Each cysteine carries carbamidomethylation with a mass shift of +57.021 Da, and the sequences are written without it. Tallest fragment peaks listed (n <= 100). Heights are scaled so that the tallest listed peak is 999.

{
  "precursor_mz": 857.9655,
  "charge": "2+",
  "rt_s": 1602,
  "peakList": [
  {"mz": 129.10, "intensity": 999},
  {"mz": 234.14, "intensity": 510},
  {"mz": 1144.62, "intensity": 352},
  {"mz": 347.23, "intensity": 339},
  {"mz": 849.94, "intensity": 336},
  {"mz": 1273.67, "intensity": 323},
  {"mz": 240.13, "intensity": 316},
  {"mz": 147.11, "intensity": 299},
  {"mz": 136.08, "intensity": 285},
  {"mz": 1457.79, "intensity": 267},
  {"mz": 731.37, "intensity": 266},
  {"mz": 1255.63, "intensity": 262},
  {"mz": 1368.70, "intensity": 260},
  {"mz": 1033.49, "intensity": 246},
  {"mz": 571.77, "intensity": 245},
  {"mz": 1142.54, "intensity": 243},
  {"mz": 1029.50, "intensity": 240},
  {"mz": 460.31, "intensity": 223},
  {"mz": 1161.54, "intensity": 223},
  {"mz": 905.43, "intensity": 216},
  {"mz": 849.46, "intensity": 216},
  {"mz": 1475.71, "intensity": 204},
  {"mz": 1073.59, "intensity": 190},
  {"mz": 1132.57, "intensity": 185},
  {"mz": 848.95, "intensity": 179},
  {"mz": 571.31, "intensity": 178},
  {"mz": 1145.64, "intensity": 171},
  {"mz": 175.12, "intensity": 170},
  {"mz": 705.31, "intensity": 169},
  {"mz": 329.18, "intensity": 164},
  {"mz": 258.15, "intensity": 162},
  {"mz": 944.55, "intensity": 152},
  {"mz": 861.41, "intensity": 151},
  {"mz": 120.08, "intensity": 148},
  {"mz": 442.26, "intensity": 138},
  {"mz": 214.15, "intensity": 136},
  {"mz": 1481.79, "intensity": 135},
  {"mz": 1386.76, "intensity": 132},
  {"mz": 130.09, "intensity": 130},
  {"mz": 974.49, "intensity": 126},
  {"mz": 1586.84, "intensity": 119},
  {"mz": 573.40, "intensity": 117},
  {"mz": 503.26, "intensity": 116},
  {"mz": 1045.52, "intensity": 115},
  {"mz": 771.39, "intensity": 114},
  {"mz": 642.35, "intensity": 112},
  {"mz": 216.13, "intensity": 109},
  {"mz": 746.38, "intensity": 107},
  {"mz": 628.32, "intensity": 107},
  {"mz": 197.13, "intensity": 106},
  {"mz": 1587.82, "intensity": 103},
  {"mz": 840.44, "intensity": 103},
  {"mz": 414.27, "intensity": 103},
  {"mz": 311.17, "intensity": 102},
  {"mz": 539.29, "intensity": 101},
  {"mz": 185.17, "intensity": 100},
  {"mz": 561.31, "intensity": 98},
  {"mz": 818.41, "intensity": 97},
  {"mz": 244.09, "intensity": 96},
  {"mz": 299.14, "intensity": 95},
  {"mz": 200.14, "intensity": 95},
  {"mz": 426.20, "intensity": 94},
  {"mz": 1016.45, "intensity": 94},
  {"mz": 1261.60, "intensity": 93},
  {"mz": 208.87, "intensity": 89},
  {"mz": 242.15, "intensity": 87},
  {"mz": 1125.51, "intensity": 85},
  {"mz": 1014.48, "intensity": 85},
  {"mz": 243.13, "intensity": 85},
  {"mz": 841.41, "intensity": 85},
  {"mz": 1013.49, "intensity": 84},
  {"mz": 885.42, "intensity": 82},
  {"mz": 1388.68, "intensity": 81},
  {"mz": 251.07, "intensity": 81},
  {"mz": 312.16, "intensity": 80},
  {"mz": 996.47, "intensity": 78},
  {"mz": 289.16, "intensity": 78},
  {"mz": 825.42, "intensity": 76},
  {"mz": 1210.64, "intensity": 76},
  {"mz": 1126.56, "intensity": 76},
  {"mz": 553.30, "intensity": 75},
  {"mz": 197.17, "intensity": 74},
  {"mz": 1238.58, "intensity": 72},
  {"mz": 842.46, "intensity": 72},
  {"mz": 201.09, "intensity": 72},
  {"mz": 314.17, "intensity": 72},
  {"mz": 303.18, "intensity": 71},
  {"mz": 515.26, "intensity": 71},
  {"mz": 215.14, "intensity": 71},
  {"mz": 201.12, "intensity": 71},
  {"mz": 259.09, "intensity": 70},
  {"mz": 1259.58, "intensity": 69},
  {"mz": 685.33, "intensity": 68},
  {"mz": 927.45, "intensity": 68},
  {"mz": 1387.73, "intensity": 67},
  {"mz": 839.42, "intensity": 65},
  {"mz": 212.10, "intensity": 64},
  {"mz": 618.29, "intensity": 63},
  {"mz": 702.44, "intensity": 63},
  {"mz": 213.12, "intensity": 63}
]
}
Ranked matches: {"KEALEAENQELLLSK": "almost certain"}
Modified residues: none
Formula: C74H127N19O27
Calculated mass: 1713.9149 Da
Error: +0.9 ppm
Bond coverage: 13 of 14
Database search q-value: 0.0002
Neutral mass: 1713.916 Da
Assignments:
mz,ion
147.11,y1
234.14,y2
347.23,y3
460.31,y4
573.40,y5
702.44,y6
944.55,y8
1073.59,y9
1144.62,y10
1273.67,y11
1386.76,y12
1457.79,y13
1586.84,y14
258.15,b2
329.18,b3
442.26,b4
571.31,b5
642.35,b6
771.39,b7
1013.49,b9
1142.54,b10
571.77,b10++
1255.63,b11
628.32,b11++
1368.70,b12
1481.79,b13
129.10,y1-H2O
130.09,y1-NH3
216.13,y2-H2O
240.13,b2-H2O
311.17,b3-H2O
312.16,b3-NH3
553.30,b5-H2O
996.47,b9-NH3
1125.51,b10-NH3
1238.58,b11-NH3
414.27,a4
848.95,precursor-H2O++
849.46,precursor-NH3++
201.09,int. EA
201.12,int. LS
215.14,int. LE-CO
243.13,int. LE
244.09,int. EN
314.17,int. EAL
Probably mixed in: QISNLQQSISDAEQR [z=2] - y1 175.12, b2 242.15, y2 303.18, y4 503.26, y6 705.31, y7 818.41, y8 905.43, y9 1033.49, y12 1388.68, y13 1475.71

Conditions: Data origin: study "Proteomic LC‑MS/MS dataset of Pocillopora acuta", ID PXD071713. Sample from Pocillopora acuta. The sample: material: whole larvae (pool of 10); time: planula larva. Protease: trypsin. The mass spectrometer used was Q Exactive HF, with HCD as the fragmentation method.